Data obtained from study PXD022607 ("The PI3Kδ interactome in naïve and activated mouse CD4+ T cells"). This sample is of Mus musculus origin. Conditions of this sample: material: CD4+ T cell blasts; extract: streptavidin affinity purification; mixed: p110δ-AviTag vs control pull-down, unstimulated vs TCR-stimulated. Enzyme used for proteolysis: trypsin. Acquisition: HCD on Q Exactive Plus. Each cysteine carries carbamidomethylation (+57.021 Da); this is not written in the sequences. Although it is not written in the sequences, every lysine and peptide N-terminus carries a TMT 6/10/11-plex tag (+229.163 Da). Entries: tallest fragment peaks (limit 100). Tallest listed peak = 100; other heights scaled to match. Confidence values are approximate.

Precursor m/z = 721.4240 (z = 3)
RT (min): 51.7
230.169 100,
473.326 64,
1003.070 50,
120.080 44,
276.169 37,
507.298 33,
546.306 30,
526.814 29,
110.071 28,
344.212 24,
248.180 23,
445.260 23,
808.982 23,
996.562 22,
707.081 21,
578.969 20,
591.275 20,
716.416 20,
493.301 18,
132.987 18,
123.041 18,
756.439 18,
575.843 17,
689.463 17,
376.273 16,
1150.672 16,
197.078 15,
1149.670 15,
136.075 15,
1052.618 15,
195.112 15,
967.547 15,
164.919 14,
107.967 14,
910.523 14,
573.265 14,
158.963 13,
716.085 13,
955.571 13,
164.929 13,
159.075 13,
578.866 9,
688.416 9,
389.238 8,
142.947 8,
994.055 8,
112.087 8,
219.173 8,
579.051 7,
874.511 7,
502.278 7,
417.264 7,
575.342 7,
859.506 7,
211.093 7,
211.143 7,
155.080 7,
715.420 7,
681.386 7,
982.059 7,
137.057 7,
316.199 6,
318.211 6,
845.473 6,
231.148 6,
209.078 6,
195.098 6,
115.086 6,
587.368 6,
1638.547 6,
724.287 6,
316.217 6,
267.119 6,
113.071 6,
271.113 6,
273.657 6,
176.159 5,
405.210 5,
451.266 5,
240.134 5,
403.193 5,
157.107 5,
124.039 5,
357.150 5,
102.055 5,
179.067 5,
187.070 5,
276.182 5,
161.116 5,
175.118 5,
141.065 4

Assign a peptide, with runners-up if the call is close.
NTTPLTRPPPGLTNPK, probability 99%

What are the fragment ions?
{"230.17": "cleaved tag", "473.33": "y2", "507.30": "b7^2", "546.31": "b3", "526.81": "y8^2", "344.21": "b1", "445.26": "b2", "808.98": "y13^2", "996.56": "b7-NH3", "756.44": "b5", "376.27": "y1", "1150.67": "y9 isotope", "1149.67": "y9", "1052.62": "y8", "955.57": "y7", "688.42": "y4", "112.09": "immonium R-NH3", "417.26": "a2", "575.34": "y9^2", "859.51": "y14^2", "715.42": "p-H2O^3", "681.39": "b11^2", "845.47": "b14^2", "587.37": "y3", "316.22": "a1"}

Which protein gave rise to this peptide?
Trinucleotide repeat-containing gene 6B protein (Tnrc6b, Q8BKI2), residues 1571 to 1586.